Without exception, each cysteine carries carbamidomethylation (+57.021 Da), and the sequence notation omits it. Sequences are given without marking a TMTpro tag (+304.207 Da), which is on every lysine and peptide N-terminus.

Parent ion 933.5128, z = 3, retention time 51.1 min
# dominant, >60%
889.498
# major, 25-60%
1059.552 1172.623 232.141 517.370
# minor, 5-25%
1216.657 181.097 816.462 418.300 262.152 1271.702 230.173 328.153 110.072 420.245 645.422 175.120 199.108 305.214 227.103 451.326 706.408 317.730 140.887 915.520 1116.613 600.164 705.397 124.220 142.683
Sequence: LVQEDPETPTIVIGADTVVAVDGR
Match probability: 90%
Could also be: none found
Modifications: only the fixed ones
Theoretical neutral mass: 2797.5034 Da
Explained intensity: 70%
Cleavages seen: 11 of 23
Source protein: Uncharacterized protein (1810009N02Rik, Q9D927)
Position in protein: 73-96
Protein's organism: Mus musculus
Neutral mass: 2797.517 Da
Order not shown by the fragments: E4-D5, P6-T8, P9-I11, G14-D16, T17-D22
Labelled peaks: 175.120 y1; 181.097 internal TP-H2O; 199.108 internal TP; 227.103 internal PE; 232.141 y2; 305.214 whole tag; 328.153 internal PET; 418.300 b1; 517.370 b2; 645.422 b3; 816.462 y8; 889.498 b5; 1059.552 y11; 1172.623 y12; 1216.657 b8; 1271.702 y13

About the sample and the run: The sample originates from Mus musculus. Sample conditions: material: medial prefrontal cortex. Peptides were produced with trypsin as the protease. Mass spectrometer: Orbitrap Fusion Lumos.